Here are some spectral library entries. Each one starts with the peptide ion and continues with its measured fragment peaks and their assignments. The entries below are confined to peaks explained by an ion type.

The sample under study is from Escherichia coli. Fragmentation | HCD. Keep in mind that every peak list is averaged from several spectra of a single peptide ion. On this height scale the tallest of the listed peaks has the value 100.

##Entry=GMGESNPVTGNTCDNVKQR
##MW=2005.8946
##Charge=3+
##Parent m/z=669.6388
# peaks
102.055(11%) E immonium / 104.053(14%) M immonium / 141.066(12%) int. TG-H2O /
159.077(21%) int. TG / 161.075(51%) a2 / 169.134(100%) int. PV-CO /
175.119(31%) y1 / 187.072(40%) int. GE / 189.070(39%) b2 /
197.129(38%) int. PV / 202.083(21%) int. SN / 246.091(21%) b3 /
256.093(9%) int. GES-H2O / 274.104(11%) int. GES / 298.177(18%) int. PVT /
299.135(10%) int. SNP / 303.178(23%) y2 / 431.273(28%) y3 /
530.342(10%) y4 / 567.770(11%) y10++ / 618.294(27%) y11++ /
644.385(54%) y5 / 716.355(22%) y13++ / 759.412(19%) y6 /
862.421(33%) y7 / 963.469(27%) y8 / 1077.511(15%) y9 /
1134.533(47%) y10 / 1218.556(14%) y11-NH3 / 1235.582(72%) y11 /
1334.645(9%) y12
END
Chance of being right: 99%

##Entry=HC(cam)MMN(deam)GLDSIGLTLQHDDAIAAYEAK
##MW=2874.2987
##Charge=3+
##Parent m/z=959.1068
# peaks
218.150(58%) y2 / 298.097(100%) b2 / 329.182(23%) y3-H2O /
347.193(19%) y3 / 411.127(26%) b3-H2O / 429.138(27%) b3 /
510.256(29%) y4 / 560.179(28%) b4 / 581.294(22%) y5 /
602.286(22%) y11++ / 652.330(37%) y6 / 675.204(35%) b5 /
836.451(17%) y8 / 951.476(23%) y9 / 953.441(19%) precursor-NH3+++ /
1047.364(20%) b9 / 1055.956(28%) b19++ / 1066.505(36%) y10 /
1101.059(20%) y21++ / 1148.015(17%) b21++ / 1158.571(24%) y22++ /
1183.539(26%) b22++ / 1203.566(53%) y11 / 1217.473(24%) b11 /
1289.619(20%) y24++ / 1314.605(18%) y12-NH3 / 1330.571(19%) b12 /
1545.747(22%) y14 / 1715.859(18%) y16
END
Chance of being right: 99%